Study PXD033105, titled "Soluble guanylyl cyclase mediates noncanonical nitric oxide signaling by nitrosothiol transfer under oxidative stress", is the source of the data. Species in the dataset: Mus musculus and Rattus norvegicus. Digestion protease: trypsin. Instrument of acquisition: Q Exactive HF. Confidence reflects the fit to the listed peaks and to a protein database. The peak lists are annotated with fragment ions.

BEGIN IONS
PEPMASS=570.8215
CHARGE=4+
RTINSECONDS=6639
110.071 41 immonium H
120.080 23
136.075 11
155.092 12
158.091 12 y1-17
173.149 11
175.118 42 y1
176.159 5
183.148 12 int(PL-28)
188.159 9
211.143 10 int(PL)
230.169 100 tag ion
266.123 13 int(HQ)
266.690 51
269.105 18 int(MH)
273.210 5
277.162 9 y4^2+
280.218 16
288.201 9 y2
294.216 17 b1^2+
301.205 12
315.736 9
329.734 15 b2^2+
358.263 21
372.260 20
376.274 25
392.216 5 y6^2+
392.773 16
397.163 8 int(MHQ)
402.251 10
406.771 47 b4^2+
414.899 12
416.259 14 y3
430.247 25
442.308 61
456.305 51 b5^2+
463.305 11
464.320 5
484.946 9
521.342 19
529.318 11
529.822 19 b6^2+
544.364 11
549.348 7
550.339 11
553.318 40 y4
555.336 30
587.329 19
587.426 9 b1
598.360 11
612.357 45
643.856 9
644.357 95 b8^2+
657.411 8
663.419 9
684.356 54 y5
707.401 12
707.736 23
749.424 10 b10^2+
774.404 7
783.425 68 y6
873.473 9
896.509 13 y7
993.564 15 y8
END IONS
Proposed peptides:
#1 [TMT6plex]-K[TMT6plex]APGVM[Oxidation]DNPLVMHQLR, 99%
Mods: a TMT 6/10/11-plex tag on the N-terminus, a TMT 6/10/11-plex tag on K1 and oxidation on M6 | Elemental formula: C94[13C]8H172N26[15N]2O26S2 | Monoisotopic mass: 2279.2648 Da | Matched intensity: 54% | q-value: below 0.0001 | Stretches of unproven order: P3-G4, D7-N8